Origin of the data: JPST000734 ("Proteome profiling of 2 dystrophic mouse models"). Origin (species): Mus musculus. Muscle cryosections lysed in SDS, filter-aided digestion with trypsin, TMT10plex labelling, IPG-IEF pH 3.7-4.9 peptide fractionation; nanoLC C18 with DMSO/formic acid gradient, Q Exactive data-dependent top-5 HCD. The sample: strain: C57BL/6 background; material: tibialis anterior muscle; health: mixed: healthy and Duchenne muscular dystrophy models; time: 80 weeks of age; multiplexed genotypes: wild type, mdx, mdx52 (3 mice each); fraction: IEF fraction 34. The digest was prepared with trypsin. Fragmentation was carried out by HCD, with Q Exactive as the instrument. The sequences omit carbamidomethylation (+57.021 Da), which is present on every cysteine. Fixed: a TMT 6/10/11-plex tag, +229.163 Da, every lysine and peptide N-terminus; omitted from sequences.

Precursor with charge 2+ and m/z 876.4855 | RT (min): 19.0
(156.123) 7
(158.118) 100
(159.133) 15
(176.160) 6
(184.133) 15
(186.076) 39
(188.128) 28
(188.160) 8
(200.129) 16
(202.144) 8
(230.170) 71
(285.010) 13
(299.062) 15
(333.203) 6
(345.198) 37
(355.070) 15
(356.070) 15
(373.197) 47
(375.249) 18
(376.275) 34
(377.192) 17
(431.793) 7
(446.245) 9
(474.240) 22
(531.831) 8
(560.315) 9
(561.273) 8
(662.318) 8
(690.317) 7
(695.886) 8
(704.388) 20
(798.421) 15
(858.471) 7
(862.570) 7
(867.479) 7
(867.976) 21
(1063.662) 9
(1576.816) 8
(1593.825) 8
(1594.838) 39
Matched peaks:
y1 376.275
y3 862.570
y5^2+ 531.831
y8^2+ 704.388
b1 345.198
b2 474.240
b3 561.273
b4 690.317
y8-NH3^2+ 695.886
a2 446.245
a4 662.318
precursor-H2O^2+ 867.479
precursor-NH3^2+ 867.976
whole tag 230.170
Proposed peptide: DESEAEKEK
P(correct): 99%
Mass error: +0.4 ppm | Intensity explained: 35% | Cleavages seen: 6 of 8 | Measured neutral mass: 1750.956 Da